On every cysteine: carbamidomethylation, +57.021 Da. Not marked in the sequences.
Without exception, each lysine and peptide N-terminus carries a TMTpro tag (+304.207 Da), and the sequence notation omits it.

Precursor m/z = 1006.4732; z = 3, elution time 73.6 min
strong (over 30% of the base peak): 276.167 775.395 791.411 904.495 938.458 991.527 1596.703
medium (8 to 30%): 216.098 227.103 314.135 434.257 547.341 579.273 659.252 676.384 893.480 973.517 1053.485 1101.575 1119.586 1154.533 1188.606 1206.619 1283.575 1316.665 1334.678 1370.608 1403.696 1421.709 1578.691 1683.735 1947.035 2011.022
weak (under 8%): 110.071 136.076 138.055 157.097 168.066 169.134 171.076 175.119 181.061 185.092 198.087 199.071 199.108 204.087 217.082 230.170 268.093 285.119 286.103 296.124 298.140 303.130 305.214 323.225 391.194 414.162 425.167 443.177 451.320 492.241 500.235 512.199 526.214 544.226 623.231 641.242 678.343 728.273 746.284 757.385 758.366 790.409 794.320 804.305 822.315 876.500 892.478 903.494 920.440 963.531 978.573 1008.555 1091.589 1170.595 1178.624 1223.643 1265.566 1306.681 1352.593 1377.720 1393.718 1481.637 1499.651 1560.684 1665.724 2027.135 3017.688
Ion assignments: 175.119 (y1 +R); 276.167 (y2 +T); 391.194 (y3 +D); 492.241 (y4 +T); 579.273 (y5 +S); 678.343 (y6 +V); 775.395 (y7 +P); 938.458 (y8 +Y); 1053.485 (y9 +D); 1154.533 (y10 +T); 1283.575 (y11 +E); 1370.608 (y12 +S); 1499.651 (y13 +E); 1596.703 (y14 +P); 1683.735 (y15 +S); 434.257 (b1 +E); 547.341 (b2 +I); 676.384 (b3 +E); 791.411 (b4 +D); 904.495 (b5 +L); 991.527 (b6 +S); 1119.586 (b7 +Q); 1206.619 (b8 +S); 1334.678 (b9 +Q); 1421.709 (b10 +S); 757.385 (y7-H2O); 758.366 (y7-NH3); 920.440 (y8-H2O); 1265.566 (y11-H2O); 1352.593 (y12-H2O); 1481.637 (y13-H2O); 1578.691 (y14-H2O); 1665.724 (y15-H2O); 973.517 (b6-H2O); 1101.575 (b7-H2O); 1188.606 (b8-H2O); 1316.665 (b9-H2O); 1403.696 (b10-H2O); 876.500 (a5); 963.531 (a6); 1091.589 (a7); 1178.624 (a8); 1306.681 (a9); 1393.718 (a10); 157.097 (internal-SP-CO); 185.092 (internal-SP); 198.087 (internal-SQ-H2O); 199.071 (internal-ES-H2O); 199.108 (internal-PE-CO); 216.098 (internal-SQ); 217.082 (internal-ES); 227.103 (internal-PE); 285.119 (internal-SQS-H2O); 296.124 (internal-SPE-H2O); 303.130 (internal-SQS); 314.135 (internal-SPE); 443.177 (internal-PESE); 500.235 (internal-PVSTD); 544.226 (internal-PESET); 659.252 (internal-PESETD); 136.076 (Imm-Y); 305.214 (tag ion)
Rank 1: EIEDLSQSQSPESETDYPVSTDTR
Certainty: almost certain, 99%
Competing matches: none
Mods: only the fixed ones
Formula: C119[13C]7H198N30[15N]2O53
Monoisotopic mass: 3016.3958 Da
Matched intensity: 87%
Bond coverage: 23 of 23
Source protein: Neurobeachin (Nbea, A0A8I6AP41)
Location: 994-1017
Order not fixed by the main ion series: none

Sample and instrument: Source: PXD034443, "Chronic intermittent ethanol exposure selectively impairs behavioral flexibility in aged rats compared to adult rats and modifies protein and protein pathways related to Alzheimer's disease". Sampled organism(s): Rattus norvegicus. Conditions of this sample: material: hippocampus; time: young adult (8 weeks old at start); tmt mix: ethanol gavage and water gavage rats; fraction: 1. The digestion used trypsin. The mass spectrometer used for acquisition was Q Exactive HF.